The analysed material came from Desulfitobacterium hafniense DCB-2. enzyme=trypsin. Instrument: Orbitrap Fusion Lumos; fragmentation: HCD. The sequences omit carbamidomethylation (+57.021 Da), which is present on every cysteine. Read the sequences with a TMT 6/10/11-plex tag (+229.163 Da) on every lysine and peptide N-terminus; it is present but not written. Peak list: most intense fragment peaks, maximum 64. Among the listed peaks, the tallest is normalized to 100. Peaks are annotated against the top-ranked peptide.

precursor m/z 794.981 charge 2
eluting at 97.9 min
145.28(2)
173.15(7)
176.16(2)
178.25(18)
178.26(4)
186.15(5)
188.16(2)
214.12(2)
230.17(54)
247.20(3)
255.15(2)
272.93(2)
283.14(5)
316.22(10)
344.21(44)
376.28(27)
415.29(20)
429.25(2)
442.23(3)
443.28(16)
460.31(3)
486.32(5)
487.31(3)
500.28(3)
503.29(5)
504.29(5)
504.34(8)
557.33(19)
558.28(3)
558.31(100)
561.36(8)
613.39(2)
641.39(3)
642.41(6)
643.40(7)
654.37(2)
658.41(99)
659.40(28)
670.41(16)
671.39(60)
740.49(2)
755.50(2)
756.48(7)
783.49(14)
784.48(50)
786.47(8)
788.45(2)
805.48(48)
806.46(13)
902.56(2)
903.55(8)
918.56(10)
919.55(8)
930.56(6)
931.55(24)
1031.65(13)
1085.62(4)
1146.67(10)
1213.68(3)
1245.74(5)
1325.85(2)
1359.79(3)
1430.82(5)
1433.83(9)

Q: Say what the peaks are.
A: y1 +K = 376.28; y2 +Q = 504.34; y3 +G = 561.36; y4 +P = 658.41; y5 +F = 805.48; y6 +I = 918.56; y7 +L = 1031.65; y8 +N(+0.98) = 1146.67; y9 +V = 1245.74; b1 +N = 344.21; b2 +V = 443.28; b3 +N(+0.98) = 558.31; b4 +L = 671.39; b5 +I = 784.48; b6 +F = 931.55; b8 +PG = 1085.62; b9 +Q = 1213.68; y2-H2O = 486.32; y2-NH3 = 487.31; y4-NH3 = 641.39; y5-NH3 = 788.45; b4-NH3 = 654.37; a1 = 316.22; a2 = 415.29; a4 = 643.40; a5 = 756.48; a6 = 903.55; prec-NH3++ = 786.47; internal-PGQ = 283.14; cleaved tag = 230.17

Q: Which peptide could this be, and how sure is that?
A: NVN(+0.98)LIFPGQK (firm, 99%)

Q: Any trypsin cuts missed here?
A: The peptide contains none.

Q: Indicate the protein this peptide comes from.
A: Peptidoglycan-binding LysM (Dhaf_2242, B8FSR2), residues 101 to 110.